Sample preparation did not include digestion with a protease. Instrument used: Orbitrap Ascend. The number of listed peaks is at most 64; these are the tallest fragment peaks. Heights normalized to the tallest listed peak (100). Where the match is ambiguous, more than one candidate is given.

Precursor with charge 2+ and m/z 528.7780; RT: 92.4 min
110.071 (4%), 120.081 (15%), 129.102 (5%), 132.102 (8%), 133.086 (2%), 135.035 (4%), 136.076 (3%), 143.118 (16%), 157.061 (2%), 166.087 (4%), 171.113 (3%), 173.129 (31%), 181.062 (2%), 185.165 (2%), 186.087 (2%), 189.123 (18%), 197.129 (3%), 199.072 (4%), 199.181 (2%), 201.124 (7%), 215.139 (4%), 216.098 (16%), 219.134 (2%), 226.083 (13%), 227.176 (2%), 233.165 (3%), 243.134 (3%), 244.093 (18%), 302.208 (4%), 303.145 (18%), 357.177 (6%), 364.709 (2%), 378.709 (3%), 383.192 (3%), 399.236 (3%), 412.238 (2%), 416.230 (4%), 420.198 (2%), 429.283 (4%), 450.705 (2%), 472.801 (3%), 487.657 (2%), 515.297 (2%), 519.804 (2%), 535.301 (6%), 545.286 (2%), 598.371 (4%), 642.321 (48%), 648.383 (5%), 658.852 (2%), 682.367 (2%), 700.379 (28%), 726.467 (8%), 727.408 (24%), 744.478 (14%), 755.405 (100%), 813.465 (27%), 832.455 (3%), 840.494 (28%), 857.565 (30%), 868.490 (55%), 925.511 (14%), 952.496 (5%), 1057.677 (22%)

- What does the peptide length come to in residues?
  9 amino acid residues.

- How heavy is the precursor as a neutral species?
  Using (m/z − 1.00728) × 2, the mass is 1055.541 Da.

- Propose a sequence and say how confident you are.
  NEIGQVLHF [confident]

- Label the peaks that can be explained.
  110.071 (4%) immonium H, 120.081 (15%) immonium F, 129.102 (5%) none, 132.102 (8%) none, 133.086 (2%) none, 135.035 (4%) none, 136.076 (3%) none, 143.118 (16%) none, 157.061 (2%) none, 166.087 (4%) y1, 171.113 (3%) none, 173.129 (31%) none, 181.062 (2%) none, 185.165 (2%) none, 186.087 (2%) none, 189.123 (18%) none, 197.129 (3%) none, 199.072 (4%) none, 199.181 (2%) none, 201.124 (7%) none, 215.139 (4%) none, 216.098 (16%) a2, 219.134 (2%) none, 226.083 (13%) b2-18, 227.176 (2%) none, 233.165 (3%) none, 243.134 (3%) none, 244.093 (18%) b2, 302.208 (4%) none, 303.145 (18%) y2, 357.177 (6%) b3, 364.709 (2%) none, 378.709 (3%) none, 383.192 (3%) none, 399.236 (3%) none, 412.238 (2%) none, 416.230 (4%) y3, 420.198 (2%) none, 429.283 (4%) none, 450.705 (2%) none, 472.801 (3%) none, 487.657 (2%) none, 515.297 (2%) y4, 519.804 (2%) none, 535.301 (6%) none, 545.286 (2%) none, 598.371 (4%) none, 642.321 (48%) none, 648.383 (5%) none, 658.852 (2%) none, 682.367 (2%) none, 700.379 (28%) y6, 726.467 (8%) none, 727.408 (24%) none, 744.478 (14%) none, 755.405 (100%) none, 813.465 (27%) y7, 832.455 (3%) none, 840.494 (28%) none, 857.565 (30%) none, 868.490 (55%) none, 925.511 (14%) none, 952.496 (5%) none, 1057.677 (22%) none